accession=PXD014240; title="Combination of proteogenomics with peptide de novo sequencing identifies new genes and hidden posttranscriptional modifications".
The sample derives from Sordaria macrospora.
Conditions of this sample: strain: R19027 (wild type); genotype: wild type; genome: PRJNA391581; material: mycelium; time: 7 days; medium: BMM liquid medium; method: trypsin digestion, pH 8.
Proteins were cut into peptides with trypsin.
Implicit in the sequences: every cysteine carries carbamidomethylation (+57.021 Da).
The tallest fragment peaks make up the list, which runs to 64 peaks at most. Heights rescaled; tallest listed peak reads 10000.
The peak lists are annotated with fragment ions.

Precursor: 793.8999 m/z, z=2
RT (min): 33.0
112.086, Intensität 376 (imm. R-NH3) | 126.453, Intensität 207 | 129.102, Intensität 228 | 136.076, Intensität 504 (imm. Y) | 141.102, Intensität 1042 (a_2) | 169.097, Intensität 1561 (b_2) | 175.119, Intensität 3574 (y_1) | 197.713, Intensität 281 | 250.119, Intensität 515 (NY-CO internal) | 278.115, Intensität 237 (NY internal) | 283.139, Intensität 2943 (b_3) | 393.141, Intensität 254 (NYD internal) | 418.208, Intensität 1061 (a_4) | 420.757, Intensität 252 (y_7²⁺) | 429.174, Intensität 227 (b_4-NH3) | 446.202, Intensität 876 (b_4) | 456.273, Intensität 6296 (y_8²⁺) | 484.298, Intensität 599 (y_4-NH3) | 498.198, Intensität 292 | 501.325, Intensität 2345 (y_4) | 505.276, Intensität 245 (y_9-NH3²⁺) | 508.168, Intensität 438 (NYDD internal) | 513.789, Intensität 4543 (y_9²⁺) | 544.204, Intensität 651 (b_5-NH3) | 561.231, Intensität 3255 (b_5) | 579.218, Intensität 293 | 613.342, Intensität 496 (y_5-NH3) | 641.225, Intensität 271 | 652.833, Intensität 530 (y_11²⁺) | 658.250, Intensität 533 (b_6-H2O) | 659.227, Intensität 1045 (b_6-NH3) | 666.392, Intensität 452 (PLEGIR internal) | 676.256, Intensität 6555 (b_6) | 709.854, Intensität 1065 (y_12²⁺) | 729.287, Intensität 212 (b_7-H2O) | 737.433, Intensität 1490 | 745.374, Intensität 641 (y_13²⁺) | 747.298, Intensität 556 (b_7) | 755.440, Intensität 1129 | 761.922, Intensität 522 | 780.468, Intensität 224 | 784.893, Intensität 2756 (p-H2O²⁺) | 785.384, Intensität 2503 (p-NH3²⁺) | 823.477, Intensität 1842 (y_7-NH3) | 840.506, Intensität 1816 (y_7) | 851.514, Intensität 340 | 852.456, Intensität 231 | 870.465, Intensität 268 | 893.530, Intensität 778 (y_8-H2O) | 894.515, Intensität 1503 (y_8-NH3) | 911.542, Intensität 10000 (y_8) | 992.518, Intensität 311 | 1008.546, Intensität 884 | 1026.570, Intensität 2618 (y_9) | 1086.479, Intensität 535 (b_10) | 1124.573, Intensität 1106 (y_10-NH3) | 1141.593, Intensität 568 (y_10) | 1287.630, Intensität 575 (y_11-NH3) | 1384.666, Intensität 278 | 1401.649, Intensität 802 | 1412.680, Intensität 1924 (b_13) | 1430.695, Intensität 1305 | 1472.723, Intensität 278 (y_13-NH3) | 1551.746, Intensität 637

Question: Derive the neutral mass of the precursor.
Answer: The value is 1585.785 Da, the product of (m/z − 1.00728) and 2.

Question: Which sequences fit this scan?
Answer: PANYDDAPLEGIRR [99%]

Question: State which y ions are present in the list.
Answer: y1, y4, y7, y8, y9, y10, y11, y12 and y13.

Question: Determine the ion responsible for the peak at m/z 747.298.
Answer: The identity of the m/z 747.298 peak is b_7: the first 7 residues (PANYDDA), charge 1+.

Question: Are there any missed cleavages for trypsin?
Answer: It contains 1, located after R13.

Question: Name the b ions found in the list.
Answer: b2, b3, b4, b5, b6, b7, b10 and b13.